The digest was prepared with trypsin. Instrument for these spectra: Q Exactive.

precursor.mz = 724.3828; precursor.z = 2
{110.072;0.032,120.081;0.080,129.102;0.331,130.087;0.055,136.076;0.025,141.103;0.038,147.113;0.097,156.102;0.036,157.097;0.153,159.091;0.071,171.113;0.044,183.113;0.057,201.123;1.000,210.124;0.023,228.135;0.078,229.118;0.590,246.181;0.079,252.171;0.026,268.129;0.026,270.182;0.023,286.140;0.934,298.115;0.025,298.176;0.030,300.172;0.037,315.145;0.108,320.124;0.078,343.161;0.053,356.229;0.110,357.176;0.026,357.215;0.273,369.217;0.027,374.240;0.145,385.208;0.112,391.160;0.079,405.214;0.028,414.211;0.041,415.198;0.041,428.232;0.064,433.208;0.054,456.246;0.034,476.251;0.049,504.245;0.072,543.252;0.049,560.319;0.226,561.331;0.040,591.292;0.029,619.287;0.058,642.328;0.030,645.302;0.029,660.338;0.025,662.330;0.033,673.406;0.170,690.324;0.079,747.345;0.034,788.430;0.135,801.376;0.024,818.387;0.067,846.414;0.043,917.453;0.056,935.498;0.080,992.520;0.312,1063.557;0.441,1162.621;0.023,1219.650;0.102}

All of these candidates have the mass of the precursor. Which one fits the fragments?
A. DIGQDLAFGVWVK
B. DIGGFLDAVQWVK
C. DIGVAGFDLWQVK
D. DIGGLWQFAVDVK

Choice C (DIGVAGFDLWQVK). Tally of matched b and y ions: 7 for A, 8 for B, 16 for C and 11 for D.

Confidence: almost certain
What each peak is:
| m/z | ion |
|---|---|
| 201.123 | a2 |
| 286.140 | b3 |
| 229.118 | b2 |
| 1063.557 | y9 |
| 129.102 | y1-H2O |
| 992.520 | y8 |
| 357.215 | y3-NH3 |
| 560.319 | y4 |
| 673.406 | y5 |
| 157.097 | internal GV |
| 374.240 | y3 |
| 788.430 | y6 |
| 385.208 | b4 |
| 356.229 | y3-H2O |
| 315.145 | internal WQ |
| 1219.650 | y11 |
| 147.113 | y1 |
| 120.081 | Imm-F |
| 935.498 | y7 |
| 246.181 | y2 |
| 391.160 | internal AGFD |
| 228.135 | internal QV |
| 320.124 | internal GFD |
| 159.091 | Imm-W |
| 428.232 | internal LWQ |
| 130.087 | y1-NH3 |
| 433.208 | internal GFDL |
| 543.252 | internal DLWQ |
| 171.113 | internal IG |
| 414.211 | internal WQV |
| 415.198 | internal DLW |
| 300.172 | internal LW |
| 456.246 | b5 |
| 642.328 | b7-H2O |
| 268.129 | b3-H2O |
| 660.338 | b7 |
| 1162.621 | y10 |
| 270.182 | internal IGV |